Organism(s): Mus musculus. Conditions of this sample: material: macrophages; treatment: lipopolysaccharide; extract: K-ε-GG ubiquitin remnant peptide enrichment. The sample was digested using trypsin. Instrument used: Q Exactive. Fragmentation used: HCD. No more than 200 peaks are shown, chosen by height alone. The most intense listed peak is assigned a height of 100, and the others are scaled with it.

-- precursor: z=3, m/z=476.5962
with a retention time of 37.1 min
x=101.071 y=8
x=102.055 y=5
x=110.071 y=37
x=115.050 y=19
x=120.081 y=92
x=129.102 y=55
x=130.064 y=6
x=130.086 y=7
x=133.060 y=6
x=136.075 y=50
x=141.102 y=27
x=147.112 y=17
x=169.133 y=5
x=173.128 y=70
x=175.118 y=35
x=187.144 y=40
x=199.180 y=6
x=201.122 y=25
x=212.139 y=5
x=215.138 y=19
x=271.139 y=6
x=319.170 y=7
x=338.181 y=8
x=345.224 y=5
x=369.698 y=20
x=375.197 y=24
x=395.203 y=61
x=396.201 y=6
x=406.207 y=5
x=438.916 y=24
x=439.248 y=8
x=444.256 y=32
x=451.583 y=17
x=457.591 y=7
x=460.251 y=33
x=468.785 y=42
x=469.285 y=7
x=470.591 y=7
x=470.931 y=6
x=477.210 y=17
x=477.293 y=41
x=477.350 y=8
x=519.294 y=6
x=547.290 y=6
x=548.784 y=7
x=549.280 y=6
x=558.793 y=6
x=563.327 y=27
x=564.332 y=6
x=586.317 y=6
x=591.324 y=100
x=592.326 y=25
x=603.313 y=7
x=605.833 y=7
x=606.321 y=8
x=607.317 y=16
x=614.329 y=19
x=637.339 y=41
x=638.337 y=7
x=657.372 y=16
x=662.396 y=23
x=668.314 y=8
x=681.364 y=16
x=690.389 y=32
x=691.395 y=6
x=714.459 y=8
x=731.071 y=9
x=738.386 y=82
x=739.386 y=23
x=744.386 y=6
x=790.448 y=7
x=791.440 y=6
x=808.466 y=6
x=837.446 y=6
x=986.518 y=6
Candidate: RLSSFVTK[+114.0429]GYR
How sure: 99%
Mods: a diglycine remnant of ubiquitin on K8
Elemental formula: C63H102N20O18
Calculated monoisotopic mass: 1426.7681 Da
Error: -0.9 ppm
Protein: Multifunctional protein CAD (Cad, B2RQC6)
Species: Mus musculus
Observed mass: 1426.767 Da
Annotated peaks:
175.12 y1
338.18 y2
395.20 y3
637.34 y4
319.17 y4^2
738.39 y5
369.70 y5^2
837.45 y6
444.26 b4
591.32 b5
690.39 b6
791.44 b7
563.33 a5
662.40 a6
470.59 precursor-H2O^3
173.13 internal LS-CO
201.12 internal LS
120.08 imm F
136.08 imm Y
564.33 a5 13C
592.33 b5 13C
638.34 y4 13C
691.40 b6 13C
739.39 y5 13C